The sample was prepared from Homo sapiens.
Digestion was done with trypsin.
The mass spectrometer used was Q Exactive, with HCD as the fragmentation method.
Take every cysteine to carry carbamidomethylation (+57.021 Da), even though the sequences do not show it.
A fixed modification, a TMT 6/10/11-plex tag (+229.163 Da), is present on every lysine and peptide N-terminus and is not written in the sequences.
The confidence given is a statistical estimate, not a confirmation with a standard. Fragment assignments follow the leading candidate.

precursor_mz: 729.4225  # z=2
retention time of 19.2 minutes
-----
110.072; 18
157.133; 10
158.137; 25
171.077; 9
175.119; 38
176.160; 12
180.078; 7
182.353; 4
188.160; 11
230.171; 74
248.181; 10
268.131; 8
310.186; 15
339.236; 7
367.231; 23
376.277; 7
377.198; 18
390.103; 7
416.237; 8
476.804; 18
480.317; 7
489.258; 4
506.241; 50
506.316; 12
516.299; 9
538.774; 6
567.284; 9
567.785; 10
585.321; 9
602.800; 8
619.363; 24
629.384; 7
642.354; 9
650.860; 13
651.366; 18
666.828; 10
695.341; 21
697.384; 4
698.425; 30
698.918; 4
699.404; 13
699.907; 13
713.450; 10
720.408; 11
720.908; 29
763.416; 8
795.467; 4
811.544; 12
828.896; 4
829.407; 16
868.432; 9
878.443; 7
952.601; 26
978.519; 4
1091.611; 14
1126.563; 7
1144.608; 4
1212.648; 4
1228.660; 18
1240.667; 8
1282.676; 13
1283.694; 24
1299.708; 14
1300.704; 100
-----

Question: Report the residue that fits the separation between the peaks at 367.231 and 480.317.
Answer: The observed gap, 113.086, agrees with the residue mass of leucine or isoleucine (L/I), 113.084.

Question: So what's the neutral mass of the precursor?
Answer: Taking the proton mass 1.00728 off the m/z and then multiplying by 2 gives 1456.830 Da.

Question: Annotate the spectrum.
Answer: y1 +R = 175.119, y3 +MA = 377.198, y4 +E = 506.241, y6 +KD = 978.519, y7 +L = 1091.611, b1 +H = 367.231, b2 +L = 480.317, b4 +KD = 952.601, b4^2 = 476.804, a1 = 339.236, precursor-H2O^2 = 720.408, precursor-NH3^2 = 720.908, immonium H = 110.072, whole tag = 230.171

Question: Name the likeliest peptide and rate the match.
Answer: HLKDEMAR
Conf.: high, 99%
Runners-up: n/a

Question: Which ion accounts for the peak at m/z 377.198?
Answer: The identity of the m/z 377.198 peak is y3: the last 3 residues (MAR), charge 1+.

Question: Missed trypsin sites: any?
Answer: 1 in total, after K3.

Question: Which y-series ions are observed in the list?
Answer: y1, y3, y4, y6 and y7.